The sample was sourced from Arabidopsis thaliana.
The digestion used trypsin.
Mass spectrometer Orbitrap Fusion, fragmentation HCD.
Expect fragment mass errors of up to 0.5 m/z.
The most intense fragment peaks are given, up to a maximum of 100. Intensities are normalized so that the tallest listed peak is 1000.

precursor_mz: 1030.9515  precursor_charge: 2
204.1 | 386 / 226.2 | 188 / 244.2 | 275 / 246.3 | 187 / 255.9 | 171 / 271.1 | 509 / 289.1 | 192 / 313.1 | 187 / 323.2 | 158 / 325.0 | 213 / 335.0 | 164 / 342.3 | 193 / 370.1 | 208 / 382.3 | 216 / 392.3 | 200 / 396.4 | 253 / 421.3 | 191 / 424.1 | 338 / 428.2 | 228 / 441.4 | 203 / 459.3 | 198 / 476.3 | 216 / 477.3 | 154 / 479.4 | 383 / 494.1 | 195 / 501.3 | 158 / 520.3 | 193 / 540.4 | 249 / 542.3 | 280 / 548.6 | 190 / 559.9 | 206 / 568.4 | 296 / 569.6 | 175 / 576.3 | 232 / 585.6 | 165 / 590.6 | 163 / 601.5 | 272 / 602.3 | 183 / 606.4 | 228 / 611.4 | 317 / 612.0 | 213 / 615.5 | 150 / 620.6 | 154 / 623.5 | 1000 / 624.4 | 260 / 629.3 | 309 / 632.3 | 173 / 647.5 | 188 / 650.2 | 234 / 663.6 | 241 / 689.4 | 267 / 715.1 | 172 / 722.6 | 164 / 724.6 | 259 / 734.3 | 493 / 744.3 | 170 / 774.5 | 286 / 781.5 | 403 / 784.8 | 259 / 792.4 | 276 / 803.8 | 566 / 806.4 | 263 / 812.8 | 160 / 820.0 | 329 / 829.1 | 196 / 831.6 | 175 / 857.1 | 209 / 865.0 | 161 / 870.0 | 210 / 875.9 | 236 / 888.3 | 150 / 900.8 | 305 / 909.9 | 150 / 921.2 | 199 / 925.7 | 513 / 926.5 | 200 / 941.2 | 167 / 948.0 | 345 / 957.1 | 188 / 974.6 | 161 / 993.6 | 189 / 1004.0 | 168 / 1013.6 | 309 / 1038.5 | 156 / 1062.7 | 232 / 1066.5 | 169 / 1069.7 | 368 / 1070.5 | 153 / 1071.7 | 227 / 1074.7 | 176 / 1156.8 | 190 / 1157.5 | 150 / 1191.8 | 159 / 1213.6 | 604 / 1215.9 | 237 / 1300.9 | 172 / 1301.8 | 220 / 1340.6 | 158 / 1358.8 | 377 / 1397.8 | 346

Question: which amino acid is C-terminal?
K = lysine.

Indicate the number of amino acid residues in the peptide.
It contains 26 residues.

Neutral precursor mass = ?
It is 2059.888 Da, since (m/z − 1.00728) × 2 gives that value.

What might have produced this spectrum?
GSGSVSTAGGSGSGSGSGTGSSSTGK, 0.99

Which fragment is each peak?
y2 (204.1); b4-H2O (271.1); b4 (289.1); y4 (392.3); y5 (479.4); b7 (576.3); y7-NH3 (606.4); y7 (623.5); y7 iso1 (624.4); b8-H2O (629.3); b8 (647.5); y8 (724.6); y9 (781.5); y11 (925.7); y11 iso1 (926.5); y13 (1069.7); y14 (1156.8); y15 (1213.6)

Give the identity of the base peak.
The annotation at m/z 623.5 is y7, which stands for the last 7 residues (GSSSTGK), charge 1+.